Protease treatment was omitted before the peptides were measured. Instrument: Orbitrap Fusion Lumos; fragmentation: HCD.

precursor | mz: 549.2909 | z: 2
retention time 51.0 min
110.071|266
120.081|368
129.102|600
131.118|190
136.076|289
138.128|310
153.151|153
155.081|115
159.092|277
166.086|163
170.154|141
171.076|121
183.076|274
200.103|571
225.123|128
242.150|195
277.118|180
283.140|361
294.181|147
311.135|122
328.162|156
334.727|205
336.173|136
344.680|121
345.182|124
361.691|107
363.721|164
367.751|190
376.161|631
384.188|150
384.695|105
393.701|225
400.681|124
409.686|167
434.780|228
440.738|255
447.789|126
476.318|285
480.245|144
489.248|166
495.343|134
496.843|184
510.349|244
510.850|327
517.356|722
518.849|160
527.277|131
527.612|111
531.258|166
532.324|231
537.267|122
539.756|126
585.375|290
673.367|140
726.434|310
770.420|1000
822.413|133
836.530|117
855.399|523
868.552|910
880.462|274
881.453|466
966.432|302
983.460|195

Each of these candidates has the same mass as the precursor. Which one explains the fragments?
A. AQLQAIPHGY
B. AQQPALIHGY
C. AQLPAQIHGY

B. Tally of matched b and y ions: 2 for A, 6 for B and 4 for C.

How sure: 99%
Annotated peaks:
770.420 y(7)
376.161 y(3)
200.103 b(2)
881.453 y(8)-NH3
136.076 Y immonium
183.076 b(2)-NH3
110.071 H immonium
532.324 int PALIH
489.248 y(4)
328.162 b(3)
673.367 y(6)
311.135 b(3)-NH3